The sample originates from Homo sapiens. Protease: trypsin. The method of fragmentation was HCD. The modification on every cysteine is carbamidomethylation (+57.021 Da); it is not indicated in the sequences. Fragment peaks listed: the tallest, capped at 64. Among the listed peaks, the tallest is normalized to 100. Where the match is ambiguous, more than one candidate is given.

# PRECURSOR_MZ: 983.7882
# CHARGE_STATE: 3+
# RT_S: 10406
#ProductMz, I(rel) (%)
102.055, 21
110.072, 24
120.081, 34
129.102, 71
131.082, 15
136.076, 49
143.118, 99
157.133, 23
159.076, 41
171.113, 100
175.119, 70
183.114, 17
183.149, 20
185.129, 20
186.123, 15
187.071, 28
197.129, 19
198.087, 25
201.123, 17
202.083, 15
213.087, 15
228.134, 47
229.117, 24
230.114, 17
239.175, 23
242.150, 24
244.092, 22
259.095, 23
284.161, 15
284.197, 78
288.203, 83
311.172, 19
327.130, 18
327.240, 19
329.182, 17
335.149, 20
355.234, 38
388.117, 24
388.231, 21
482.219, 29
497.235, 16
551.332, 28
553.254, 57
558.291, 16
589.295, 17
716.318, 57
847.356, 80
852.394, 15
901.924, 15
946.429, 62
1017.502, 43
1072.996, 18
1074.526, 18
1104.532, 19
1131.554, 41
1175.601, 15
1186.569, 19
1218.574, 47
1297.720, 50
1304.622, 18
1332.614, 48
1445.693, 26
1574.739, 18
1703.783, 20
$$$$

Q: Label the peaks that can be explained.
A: [(102.055, "imm E"), (120.081, "imm F"), (131.082, "GT-CO internal"), (136.076, "imm Y"), (143.118, "a(2)"), (159.076, "GT internal"), (171.113, "b(2)"), (175.119, "y(1)"), (186.123, "GK internal"), (187.071, "GE internal"), (201.123, "VE-CO internal"), (202.083, "NS internal"), (228.134, "b(3)"), (229.117, "VE internal"), (230.114, "AGT internal"), (244.092, "GEG internal"), (311.172, "b(4)-H2O"), (329.182, "b(4)"), (335.149, "y(2)"), (482.219, "y(3)"), (497.235, "b(6)-H2O"), (553.254, "y(4)"), (716.318, "y(5)"), (847.356, "y(6)"), (852.394, "y(14)²⁺"), (901.924, "y(15)²⁺"), (946.429, "y(7)"), (1074.526, "y(8)"), (1131.554, "y(9)"), (1218.574, "y(10)"), (1332.614, "y(11)"), (1445.693, "y(12)"), (1574.739, "y(13)"), (1703.783, "y(14)")]

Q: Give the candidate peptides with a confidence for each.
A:
1) VAGTGEGGLEEM[Oxidation]VEELNSGKVMYAFCR [99%]